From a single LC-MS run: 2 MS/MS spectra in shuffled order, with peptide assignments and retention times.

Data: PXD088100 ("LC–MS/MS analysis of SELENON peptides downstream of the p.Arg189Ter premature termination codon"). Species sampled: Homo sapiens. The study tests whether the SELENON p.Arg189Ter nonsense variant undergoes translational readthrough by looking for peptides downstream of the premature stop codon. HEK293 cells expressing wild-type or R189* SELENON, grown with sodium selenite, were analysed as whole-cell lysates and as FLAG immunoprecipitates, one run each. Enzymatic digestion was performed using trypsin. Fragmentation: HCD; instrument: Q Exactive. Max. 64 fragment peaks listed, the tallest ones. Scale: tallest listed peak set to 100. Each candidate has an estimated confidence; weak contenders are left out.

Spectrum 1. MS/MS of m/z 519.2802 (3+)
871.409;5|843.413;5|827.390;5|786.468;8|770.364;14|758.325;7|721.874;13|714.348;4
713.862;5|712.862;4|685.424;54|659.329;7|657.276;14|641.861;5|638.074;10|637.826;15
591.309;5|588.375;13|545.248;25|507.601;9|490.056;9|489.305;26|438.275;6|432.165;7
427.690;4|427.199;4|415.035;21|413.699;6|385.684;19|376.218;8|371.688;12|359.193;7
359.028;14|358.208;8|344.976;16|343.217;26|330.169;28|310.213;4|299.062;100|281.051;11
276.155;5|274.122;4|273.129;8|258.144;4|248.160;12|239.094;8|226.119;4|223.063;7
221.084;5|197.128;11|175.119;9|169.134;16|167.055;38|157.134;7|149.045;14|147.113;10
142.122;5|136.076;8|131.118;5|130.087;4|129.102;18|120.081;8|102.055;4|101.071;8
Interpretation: IC(cam)RDPQTPVLQTK (very strong, 99%)
Interpreted peaks:
685.42	y6
343.22	y6++
489.31	y4
545.25	b4
385.68	b6++
129.10	y1-H2O
770.36	b6
588.38	y5
721.87	y12++
248.16	y2
147.11	y1
786.47	y7
101.07	Imm-Q
273.13	b4++
358.21	y3-H2O
376.22	y3
359.19	y3-NH3
432.17	int(C(cam)RD)
843.41	a7
871.41	b7
641.86	y11++
427.69	b7-NH3++
712.86	y12-H2O++
130.09	y1-NH3
427.20	b7-H2O++
310.21	int(PVL)
274.12	b2
RT: 23.0 min

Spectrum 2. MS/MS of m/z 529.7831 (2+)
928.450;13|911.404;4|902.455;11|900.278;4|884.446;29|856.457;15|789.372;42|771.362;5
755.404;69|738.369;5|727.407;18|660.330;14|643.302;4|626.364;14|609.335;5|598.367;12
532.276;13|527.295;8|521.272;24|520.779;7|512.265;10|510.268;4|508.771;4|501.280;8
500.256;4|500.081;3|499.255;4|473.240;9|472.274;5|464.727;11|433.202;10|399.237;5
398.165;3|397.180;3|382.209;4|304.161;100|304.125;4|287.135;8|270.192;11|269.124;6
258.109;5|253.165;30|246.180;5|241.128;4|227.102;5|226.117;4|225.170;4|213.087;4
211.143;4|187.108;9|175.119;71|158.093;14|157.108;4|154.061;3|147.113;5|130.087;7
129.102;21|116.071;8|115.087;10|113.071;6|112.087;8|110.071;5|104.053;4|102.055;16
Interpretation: LREQVEER (very strong, 99%)
Interpreted peaks:
304.16	y2
175.12	y1
755.40	b6
789.37	y6
253.17	b2-NH3
884.45	b7
521.27	precursor-NH3++
727.41	a6
102.06	Imm-E
856.46	a7
660.33	y5
626.36	b5
158.09	y1-NH3
532.28	y4
928.45	y7-NH3
598.37	a5
270.19	b2
464.73	y7-NH3++
433.20	y3
473.24	y7++
527.30	b4
112.09	Imm-R-NH3
287.14	y2-NH3
520.78	precursor-H2O++
771.36	y6-H2O
399.24	b3
609.34	b5-NH3
258.11	int(EQ)
157.11	y1-H2O
643.30	y5-NH3
382.21	b3-NH3
510.27	b4-NH3
RT: 18.5 min